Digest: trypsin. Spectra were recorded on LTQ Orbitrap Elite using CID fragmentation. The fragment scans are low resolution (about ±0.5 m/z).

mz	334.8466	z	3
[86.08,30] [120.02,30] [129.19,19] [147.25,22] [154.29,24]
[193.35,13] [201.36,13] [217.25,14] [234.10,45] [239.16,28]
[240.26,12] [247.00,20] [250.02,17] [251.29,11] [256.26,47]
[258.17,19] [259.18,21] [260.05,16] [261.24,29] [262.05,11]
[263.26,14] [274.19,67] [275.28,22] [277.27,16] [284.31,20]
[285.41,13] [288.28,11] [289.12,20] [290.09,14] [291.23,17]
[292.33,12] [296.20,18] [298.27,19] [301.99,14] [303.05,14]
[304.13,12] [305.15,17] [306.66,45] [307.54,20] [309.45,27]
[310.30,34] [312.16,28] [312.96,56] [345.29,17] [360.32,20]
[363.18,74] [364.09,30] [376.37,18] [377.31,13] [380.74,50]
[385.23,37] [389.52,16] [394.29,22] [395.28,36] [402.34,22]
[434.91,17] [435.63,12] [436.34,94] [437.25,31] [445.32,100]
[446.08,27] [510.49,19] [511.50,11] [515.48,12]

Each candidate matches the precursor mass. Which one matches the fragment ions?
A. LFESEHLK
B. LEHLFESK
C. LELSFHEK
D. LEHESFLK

Candidate B, LEHLFESK.

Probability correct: 99%
Peak identities:
445.32  y7(2+)
363.18  y3
380.74  y6(2+)
234.10  y2
385.23  b6(2+)
86.08  imm. L/I
120.02  imm. F
147.25  y1